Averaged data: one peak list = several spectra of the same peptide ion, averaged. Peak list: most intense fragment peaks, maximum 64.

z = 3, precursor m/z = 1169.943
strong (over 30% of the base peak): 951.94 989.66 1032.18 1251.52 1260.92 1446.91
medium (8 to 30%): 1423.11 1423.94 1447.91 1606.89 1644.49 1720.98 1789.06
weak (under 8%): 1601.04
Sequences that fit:
1. [+304.2054]-QHFILEENMLEVDC[+57.0215]PC[+57.0215]VTPEVVLK[+304.2054] (prob. 90%)
Intensity explained: 76% | Protein's organism: Arabidopsis thaliana | Order not shown by the fragments: Q1-M9, L10-V12, P15-T18, P19-V21, V22-K24
Peak identities: 1032.18 [b14^2]; 1260.92 [b18^2]; 1446.91 [b9]; 1251.52 [b18-H2O^2]; 951.94 [b13^2]; 1447.91 [b9 iso1]; 1720.98 [y12]; 1423.11 [b21^2]

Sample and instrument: The sample comes from Arabidopsis thaliana. Fragmentation was done with CID. Fragment masses are of low resolution, good to about 0.5 m/z.